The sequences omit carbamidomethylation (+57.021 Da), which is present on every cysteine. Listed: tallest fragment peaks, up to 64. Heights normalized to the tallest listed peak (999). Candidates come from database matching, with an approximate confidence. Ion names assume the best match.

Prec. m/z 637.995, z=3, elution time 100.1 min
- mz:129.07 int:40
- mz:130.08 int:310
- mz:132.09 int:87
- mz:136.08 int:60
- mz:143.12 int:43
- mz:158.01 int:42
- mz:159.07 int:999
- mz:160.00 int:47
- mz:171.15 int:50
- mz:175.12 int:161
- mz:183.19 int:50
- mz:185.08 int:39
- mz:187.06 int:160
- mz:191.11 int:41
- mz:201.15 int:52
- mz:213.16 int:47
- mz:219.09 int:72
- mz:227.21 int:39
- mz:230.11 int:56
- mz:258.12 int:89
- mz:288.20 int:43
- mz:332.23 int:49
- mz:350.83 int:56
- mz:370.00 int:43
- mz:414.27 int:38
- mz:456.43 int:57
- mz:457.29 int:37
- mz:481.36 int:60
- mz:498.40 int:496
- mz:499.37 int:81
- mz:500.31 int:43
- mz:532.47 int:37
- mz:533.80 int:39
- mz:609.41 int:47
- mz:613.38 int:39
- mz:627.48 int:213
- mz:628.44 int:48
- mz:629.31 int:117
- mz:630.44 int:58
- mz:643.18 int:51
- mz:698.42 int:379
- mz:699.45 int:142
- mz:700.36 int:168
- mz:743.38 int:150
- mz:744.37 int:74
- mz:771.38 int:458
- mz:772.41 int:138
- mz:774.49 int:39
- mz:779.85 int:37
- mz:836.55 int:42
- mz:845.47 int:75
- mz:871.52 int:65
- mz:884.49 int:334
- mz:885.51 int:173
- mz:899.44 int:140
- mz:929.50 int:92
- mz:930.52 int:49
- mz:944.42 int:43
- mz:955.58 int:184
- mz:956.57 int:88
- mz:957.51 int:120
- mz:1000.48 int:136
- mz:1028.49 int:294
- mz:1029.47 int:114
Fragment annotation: y1 +R (175.12), y2 +L (288.20), y4 +PI (498.40), y5 +E (627.48), y6 +A (698.42), y7 +W (884.49), y8 +A (955.58), b5 (629.31), b6 +A (700.36), b6++ (350.83), b7 +A (771.38), b8 +W (957.51), b9 +A (1028.49), y4-NH3 (481.36), y5-H2O (609.41), a1 (129.07), a7 (743.38), a8 (929.50), imm W (159.07), y4 13C (499.37), y5 13C (628.44), b5 13C (630.44), y6 13C (699.45), b7 13C (772.41), y7 13C (885.51), y8 13C (956.57), b9 13C (1029.47)
Best hit: RDEVEAAWAWAEPILR, 0.99
PTMs: none
Calculated mass: 1910.9639 Da
Explained intensity: 69%
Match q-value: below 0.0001
Source protein: Glucose-6-phosphate 1-dehydrogenase (zwf, A0QP90)
Position in protein: 442-457
Species: Mycolicibacterium smegmatis
Order taken from the database: R1-E5, P13-I14

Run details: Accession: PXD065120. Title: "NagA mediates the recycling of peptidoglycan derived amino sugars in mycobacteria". The specimen is from Mycolicibacterium smegmatis. Experimental condition: material: whole cells; medium: Middlebrook 7H9; time: mid-exponential phase (OD600 0.8); genotype: wild type. The digest was prepared with trypsin. MS used: Orbitrap Fusion. MS2 resolution: low (0.5 m/z tolerance).